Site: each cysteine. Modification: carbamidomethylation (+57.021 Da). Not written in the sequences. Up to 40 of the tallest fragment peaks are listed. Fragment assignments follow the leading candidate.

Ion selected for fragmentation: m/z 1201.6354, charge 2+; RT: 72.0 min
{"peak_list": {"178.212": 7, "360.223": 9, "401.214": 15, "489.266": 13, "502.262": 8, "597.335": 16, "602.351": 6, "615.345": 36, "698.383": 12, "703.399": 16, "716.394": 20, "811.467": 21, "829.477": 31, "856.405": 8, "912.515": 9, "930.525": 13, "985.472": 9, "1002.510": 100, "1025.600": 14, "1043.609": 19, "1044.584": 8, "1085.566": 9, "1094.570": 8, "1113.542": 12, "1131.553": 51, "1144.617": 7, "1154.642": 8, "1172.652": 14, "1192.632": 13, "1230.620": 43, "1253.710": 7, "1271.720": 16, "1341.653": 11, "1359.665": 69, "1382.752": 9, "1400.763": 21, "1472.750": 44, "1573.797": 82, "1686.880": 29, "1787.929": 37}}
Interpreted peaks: y3 at 360.223, y4 at 489.266, y5 at 602.351, y6 at 703.399, y9 at 1002.510, y10 at 1131.553, y11 at 1230.620, y12 at 1359.665, y13 at 1472.750, y14 at 1573.797, y15 at 1686.880, y16 at 1787.929, y19(2+) at 1094.570, b5 at 615.345, b6 at 716.394, b7 at 829.477, b8 at 930.525, b9 at 1043.609, b10 at 1172.652, b11 at 1271.720, b12 at 1400.763, y10-H2O at 1113.542, y12-H2O at 1341.653, y19-H2O(2+) at 1085.566, b5-H2O at 597.335, b6-H2O at 698.383, b7-H2O at 811.467, b8-H2O at 912.515, b9-H2O at 1025.600, b10-H2O at 1154.642, b11-H2O at 1253.710, b12-H2O at 1382.752, parent-H2O(2+) at 1192.632, int(TGK[+114.0429]) at 401.214, int(TGK[+114.0429]T) at 502.262
Interpretation: TLTGK[+114.0429]TITLEVEPSDTIENVK
Estimated probability: 99%
Close rivals: -
Mods: a diglycine remnant of ubiquitin on K5
Elemental formula: C103H176N26O39
Theoretical neutral mass: 2401.2588 Da
Share of listed intensity explained: 96%
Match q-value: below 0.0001
Neutral mass: 2401.256 Da

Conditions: Organism of origin: Homo sapiens. Sample details: strain: HEK293T; material: cells; genotype: mysterin RZ finger mutant (H4509A) overexpression; extract: K-ε-GG ubiquitin remnant peptide enrichment. The proteins underwent trypsin digestion. The peptide ions were fragmented by HCD; the mass spectrometer was Orbitrap Fusion Lumos.